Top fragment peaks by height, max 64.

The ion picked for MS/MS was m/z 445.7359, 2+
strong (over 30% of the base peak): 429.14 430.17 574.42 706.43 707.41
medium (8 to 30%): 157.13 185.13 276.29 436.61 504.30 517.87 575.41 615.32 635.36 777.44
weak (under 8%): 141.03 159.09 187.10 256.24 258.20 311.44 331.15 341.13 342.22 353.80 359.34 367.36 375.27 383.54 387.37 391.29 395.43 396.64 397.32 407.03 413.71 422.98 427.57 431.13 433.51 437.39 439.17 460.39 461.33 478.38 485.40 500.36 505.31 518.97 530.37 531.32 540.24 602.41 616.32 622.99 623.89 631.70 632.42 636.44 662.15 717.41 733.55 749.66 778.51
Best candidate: IAAMLDEK 0.99
Precursor mass error: -0.7 ppm
Precursor neutral mass: 889.457 Da
Fragment ions:
706.43,y6
707.41,y6 M+1
185.13,b2
777.44,y7
436.61,parent-H2O++
635.36,y5
157.13,a2
615.32,b6
504.30,y4
276.29,y2
778.51,y7 M+1
391.29,y3
256.24,b3
387.37,b4
636.44,y5 M+1
258.20,y2-H2O
505.31,y4 M+1
500.36,b5
616.32,b6 M+1

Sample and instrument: Species in the dataset: Bathymodiolus thermophilus and Bathymodiolus azoricus. Recorded for this sample: material: gill tissue. The digesting enzyme was trypsin. Fragments were measured at unit resolution, so match them within 0.5 m/z.